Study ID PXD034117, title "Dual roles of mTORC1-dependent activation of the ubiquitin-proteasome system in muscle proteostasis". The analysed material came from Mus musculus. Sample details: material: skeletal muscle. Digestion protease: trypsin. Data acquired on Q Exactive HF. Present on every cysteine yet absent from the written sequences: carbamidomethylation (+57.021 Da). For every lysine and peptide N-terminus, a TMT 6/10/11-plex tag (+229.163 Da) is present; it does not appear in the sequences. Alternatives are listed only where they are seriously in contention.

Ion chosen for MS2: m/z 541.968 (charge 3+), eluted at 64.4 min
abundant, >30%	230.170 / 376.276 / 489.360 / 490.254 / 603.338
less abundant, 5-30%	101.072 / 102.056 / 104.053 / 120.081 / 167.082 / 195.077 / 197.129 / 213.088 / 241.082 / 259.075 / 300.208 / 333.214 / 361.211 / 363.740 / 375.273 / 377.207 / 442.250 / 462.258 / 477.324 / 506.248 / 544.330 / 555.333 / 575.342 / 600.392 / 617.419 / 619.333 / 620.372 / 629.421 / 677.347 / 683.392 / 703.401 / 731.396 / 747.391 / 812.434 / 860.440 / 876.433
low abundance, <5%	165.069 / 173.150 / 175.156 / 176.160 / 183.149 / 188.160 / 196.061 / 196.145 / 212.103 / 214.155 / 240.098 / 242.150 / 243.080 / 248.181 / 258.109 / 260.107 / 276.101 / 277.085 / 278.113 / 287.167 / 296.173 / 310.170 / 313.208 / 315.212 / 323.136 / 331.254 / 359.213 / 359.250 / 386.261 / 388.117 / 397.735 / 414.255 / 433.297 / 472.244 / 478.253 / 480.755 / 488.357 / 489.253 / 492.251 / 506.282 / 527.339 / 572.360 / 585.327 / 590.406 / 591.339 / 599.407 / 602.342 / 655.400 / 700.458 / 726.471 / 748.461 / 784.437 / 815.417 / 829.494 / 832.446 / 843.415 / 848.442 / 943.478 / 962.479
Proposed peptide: MELQEM(ox)QLK (very likely)
PTMs: oxidation on M6
Chemical formula: C64[13C]8H124N14[15N]2O21S2
Theoretical neutral mass: 1622.8777 Da
Share of listed intensity explained: 62%
Bond coverage: 8 of 8
Protein's organism: Mus musculus
Observed mass: 1622.882 Da
Order not fixed by the main ion series: none
Labelled peaks:
Q immonium 101.07
E immonium 102.06
M immonium 104.05
int. LQ-CO 214.16
whole tag 230.17
int. QE-H2O 240.10
int. LQ 242.15
int. QE 258.11
int. EM(ox)-H2O 259.08
int. M(ox)Q 276.10
int. EM(ox) 277.09
a1 333.21
y1-NH3 359.25
b1 361.21
y1 376.28
a2 462.26
b2-H2O 472.24
y2 489.36
b2 490.25
a3 575.34
b3-H2O 585.33
y3-H2O 599.41
y3-NH3 600.39
b3 603.34
y3 617.42
y4-CH4SO 700.46
a4 703.40
b4 731.40
y5-CH4SO 829.49
a5 832.45
b5-NH3 843.42
b5 860.44
b6-CH4SO 943.48